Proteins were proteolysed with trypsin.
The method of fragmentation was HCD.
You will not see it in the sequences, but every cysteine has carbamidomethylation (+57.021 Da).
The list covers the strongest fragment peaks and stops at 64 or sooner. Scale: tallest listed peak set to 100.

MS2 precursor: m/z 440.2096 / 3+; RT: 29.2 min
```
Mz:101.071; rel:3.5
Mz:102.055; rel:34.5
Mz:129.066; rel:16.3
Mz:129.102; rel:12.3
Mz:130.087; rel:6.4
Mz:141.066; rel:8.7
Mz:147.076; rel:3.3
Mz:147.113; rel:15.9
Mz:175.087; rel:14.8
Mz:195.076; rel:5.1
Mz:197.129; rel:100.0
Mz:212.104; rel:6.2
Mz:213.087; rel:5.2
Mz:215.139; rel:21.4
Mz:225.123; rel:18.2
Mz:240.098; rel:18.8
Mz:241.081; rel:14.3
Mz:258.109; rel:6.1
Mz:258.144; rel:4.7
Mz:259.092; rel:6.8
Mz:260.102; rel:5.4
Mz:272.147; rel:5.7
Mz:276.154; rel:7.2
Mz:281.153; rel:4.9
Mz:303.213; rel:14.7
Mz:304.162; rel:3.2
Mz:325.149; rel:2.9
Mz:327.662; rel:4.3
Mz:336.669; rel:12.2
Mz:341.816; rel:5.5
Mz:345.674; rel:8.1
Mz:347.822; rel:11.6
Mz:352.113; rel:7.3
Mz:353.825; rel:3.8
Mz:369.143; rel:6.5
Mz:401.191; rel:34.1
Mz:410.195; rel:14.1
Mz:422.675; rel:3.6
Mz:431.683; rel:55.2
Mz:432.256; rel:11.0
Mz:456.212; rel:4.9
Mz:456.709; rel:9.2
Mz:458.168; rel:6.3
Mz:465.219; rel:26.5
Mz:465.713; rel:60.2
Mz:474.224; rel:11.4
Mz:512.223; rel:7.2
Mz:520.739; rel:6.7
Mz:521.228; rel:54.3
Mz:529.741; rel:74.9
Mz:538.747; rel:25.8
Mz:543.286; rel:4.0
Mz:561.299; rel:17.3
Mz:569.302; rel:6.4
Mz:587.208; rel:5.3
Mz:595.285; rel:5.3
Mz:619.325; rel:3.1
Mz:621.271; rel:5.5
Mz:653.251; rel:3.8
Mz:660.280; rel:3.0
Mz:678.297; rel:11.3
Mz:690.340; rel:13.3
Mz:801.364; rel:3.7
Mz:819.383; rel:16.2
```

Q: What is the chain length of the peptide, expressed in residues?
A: Number of residues: 10.

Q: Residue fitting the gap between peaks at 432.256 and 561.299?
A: The observed gap, 129.043, agrees with the residue mass of glutamate (E), 129.043.

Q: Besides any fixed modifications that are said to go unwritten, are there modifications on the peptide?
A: No reportable modification.

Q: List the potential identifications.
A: ELEQEEEERK, near certain, 99%

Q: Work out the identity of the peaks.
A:
ion	m/z
y8-H2O²⁺	529.741
y7-NH3²⁺	465.713
a1	102.055
y6-H2O²⁺	401.191
y7-H2O²⁺	465.219
y8²⁺	538.747
a2	215.139
EQ-H2O internal	240.098
b2-H2O	225.123
y4	561.299
y6	819.383
y1	147.113
y2	303.213
EE-H2O internal	241.081
y6²⁺	410.195
y5	690.340
y1-H2O	129.102
y5-H2O²⁺	336.669
y7²⁺	474.224
y3	432.256
y5²⁺	345.674
EE internal	259.092
y1-NH3	130.087
EQ internal	258.109
y4-H2O²⁺	272.147
y9²⁺	595.285
y4²⁺	281.153
y4-H2O	543.286
immonium Q	101.071